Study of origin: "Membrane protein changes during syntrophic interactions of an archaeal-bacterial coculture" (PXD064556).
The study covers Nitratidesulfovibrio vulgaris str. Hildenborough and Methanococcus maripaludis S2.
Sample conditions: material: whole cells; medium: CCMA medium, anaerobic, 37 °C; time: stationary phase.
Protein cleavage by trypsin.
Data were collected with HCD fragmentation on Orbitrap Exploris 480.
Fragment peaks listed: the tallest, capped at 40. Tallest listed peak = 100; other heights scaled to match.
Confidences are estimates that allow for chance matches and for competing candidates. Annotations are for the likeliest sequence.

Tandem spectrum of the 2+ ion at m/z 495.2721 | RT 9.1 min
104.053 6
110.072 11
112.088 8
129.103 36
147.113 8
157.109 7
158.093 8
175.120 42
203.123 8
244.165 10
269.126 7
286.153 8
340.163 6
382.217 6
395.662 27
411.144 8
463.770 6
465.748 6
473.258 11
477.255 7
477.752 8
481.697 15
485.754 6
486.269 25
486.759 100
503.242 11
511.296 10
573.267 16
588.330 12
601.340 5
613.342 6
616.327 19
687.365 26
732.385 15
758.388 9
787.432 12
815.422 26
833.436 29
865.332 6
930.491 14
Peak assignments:
- 104.053: imm M
- 112.088: imm R-NH3
- 157.109: y1-H2O
- 158.093: y1-NH3
- 175.120: y1
- 286.153: y2-NH3
- 486.269: prec-H2O^2
- 486.759: prec-NH3^2
- 503.242: b4
- 588.330: a5
- 601.340: y5
- 616.327: b5
- 687.365: b6
- 732.385: y6
- 787.432: a7
- 815.422: b7
- 833.436: y7
Proposed peptide: RTMNIAQR - confident, 99%
Modified residues: none
Precursor error: +6.1 ppm
Protein: DNA topoisomerase 1 (topA, Q725N5)
Residues the ladder does not order: none